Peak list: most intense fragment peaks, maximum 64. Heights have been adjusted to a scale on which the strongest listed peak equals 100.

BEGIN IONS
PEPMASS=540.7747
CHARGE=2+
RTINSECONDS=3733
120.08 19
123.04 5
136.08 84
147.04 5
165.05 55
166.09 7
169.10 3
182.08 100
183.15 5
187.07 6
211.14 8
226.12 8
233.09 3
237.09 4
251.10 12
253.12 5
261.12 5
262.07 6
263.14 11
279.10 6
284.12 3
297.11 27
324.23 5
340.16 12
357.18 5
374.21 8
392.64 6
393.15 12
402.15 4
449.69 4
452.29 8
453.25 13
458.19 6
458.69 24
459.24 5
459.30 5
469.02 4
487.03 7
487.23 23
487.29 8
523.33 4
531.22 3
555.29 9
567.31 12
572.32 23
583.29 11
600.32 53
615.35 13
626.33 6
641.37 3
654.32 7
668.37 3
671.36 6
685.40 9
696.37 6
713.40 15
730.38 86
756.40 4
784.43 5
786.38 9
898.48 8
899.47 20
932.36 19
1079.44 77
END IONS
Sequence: IPQNFIADY [99%]
Chemical formula: C51H73N11O15
Calculated mass: 1079.5288 Da
Precursor mass error: +5.6 ppm
Bond coverage: 6 of 8
Order not shown by the fragments: I1-P2, Q3-N4
Annotated peaks:
m/z 136.08: Y immonium
m/z 182.08: y1+
m/z 183.15: a2+
m/z 211.14: b2+
m/z 279.10: y2-H2O+
m/z 297.11: y2+
m/z 340.16: internal-PQN
m/z 453.25: b4+
m/z 487.23: internal-PQNF
m/z 572.32: a5+
m/z 583.29: b5-NH3+
m/z 600.32: b5+
m/z 685.40: a6+
m/z 696.37: b6-NH3+
m/z 713.40: b6+
m/z 899.47: b8+
Another precursor seems to contribute: YPLLQDPAY [z=2] - y2+ 253.12, b2+ 261.12, b3+ 374.21, b4+ 487.29, b5+ 615.35, b6+ 730.38

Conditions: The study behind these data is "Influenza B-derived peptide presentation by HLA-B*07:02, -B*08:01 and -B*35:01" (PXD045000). Species sampled: Homo sapiens. The peptides were measured without protease digestion. Tandem mass spectra were obtained on Q Exactive.